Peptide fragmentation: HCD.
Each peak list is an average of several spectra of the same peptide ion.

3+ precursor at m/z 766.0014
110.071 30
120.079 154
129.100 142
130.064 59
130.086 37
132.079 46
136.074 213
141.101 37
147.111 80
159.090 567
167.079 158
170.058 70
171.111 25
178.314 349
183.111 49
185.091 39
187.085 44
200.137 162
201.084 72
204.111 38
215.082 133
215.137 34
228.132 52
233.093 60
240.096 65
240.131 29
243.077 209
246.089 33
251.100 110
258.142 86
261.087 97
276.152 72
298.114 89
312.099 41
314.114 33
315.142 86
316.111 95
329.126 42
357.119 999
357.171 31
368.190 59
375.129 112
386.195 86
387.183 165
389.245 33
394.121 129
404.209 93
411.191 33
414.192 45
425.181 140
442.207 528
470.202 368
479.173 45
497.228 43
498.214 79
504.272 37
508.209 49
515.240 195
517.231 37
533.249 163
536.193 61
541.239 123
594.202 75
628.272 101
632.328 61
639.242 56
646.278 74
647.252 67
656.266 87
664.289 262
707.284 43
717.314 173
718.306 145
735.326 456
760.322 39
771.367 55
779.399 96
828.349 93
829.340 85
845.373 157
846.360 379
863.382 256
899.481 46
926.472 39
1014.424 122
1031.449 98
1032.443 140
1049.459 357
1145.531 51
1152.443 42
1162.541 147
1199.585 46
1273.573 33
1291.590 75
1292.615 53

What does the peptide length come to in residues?
19 residues in total.

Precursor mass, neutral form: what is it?
M = (m/z − 1.00728) × 3 = 2294.982 Da.

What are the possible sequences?
E(-18.01)MNIADYDAELWQAMEQEK (firm, 99%)

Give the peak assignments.
147.111 (y1 +K) | 276.152 (y2 +E) | 404.209 (y3 +Q) | 533.249 (y4 +E) | 664.289 (y5 +M) | 735.326 (y6 +A) | 863.382 (y7 +Q) | 1049.459 (y8 +W) | 1162.541 (y9 +L) | 1291.590 (y10 +E) | 243.077 (b2 +E(-18.01)M) | 357.119 (b3 +N) | 470.202 (b4 +I) | 541.239 (b5 +A) | 656.266 (b6 +D) | 129.100 (y1-H2O) | 130.086 (y1-NH3) | 258.142 (y2-H2O) | 386.195 (y3-H2O) | 387.183 (y3-NH3) | 515.240 (y4-H2O) | 717.314 (y6-H2O) | 718.306 (y6-NH3) | 845.373 (y7-H2O) | 846.360 (y7-NH3) | 1031.449 (y8-H2O) | 1032.443 (y8-NH3) | 1273.573 (y10-H2O) | 639.242 (b6-NH3) | 215.082 (a2) | 329.126 (a3) | 442.207 (a4) | 628.272 (a6) | 760.322 (p-NH3 3+) | 200.137 (int. NI-CO) | 201.084 (int. AE) | 228.132 (int. NI) | 233.093 (int. ME-CO) | 246.089 (int. MN) | 261.087 (int. ME) | 315.142 (int. WQ) | 316.111 (int. DAE) | 394.121 (int. DYD) | 414.192 (int. NIAD) | 479.173 (int. YDAE) | 136.074 (imm. Y) | 159.090 (imm. W) | 1292.615 (y10 isotope)

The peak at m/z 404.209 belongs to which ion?
It is y3 at m/z 404.209: the last 3 residues (QEK), charge 1+.

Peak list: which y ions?
y1, y2, y3, y4, y5, y6, y7, y8, y9 and y10.